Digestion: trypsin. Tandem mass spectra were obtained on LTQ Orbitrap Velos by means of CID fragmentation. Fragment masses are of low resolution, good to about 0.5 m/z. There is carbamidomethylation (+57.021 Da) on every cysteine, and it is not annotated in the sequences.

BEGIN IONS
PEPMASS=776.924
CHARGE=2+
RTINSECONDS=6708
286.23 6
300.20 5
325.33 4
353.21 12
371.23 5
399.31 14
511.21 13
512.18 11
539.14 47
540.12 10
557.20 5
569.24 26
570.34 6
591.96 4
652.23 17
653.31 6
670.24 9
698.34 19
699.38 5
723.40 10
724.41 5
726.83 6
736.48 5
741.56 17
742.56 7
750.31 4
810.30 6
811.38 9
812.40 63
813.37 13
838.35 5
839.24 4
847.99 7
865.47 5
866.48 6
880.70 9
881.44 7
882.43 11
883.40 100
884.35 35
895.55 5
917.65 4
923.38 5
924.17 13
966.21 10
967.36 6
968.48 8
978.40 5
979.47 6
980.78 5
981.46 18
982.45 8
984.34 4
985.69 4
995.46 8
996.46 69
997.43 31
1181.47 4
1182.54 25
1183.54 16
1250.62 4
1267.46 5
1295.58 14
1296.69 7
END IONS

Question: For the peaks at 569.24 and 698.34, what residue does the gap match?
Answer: Observed difference: 129.10. Matching residue: glutamate (E). Residue mass: 129.04.

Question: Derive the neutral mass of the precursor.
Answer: Applying (m/z − 1.00728) × 2 yields 1551.833 Da.

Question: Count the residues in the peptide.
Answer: It has 13 residues.

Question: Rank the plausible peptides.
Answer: EQLWLANEGLITR(+10.01)
Chance of being right: 99%

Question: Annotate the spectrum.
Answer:
mz,ion
286.23,y2
353.21,b3-18
371.23,b3
399.31,y3
539.14,b4-18
557.20,b4
569.24,y5
570.34,y5+i
591.96,y10^2
652.23,b5-18
670.24,b5
698.34,y6
699.38,y6+i
812.40,y7
813.37,y7+i
838.35,b7-17
865.47,y8-18
883.40,y8
884.35,y8+i
978.40,y9-18
979.47,y9-17
984.34,b8
996.46,y9
997.43,y9+i
1182.54,y10
1183.54,y10+i
1250.62,b11-17
1267.46,b11
1295.58,y11
1296.69,y11+i

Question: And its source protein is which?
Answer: Ras GTPase-activating-like protein IQGAP1 (IQGAP1, P46940), residues 739 to 751.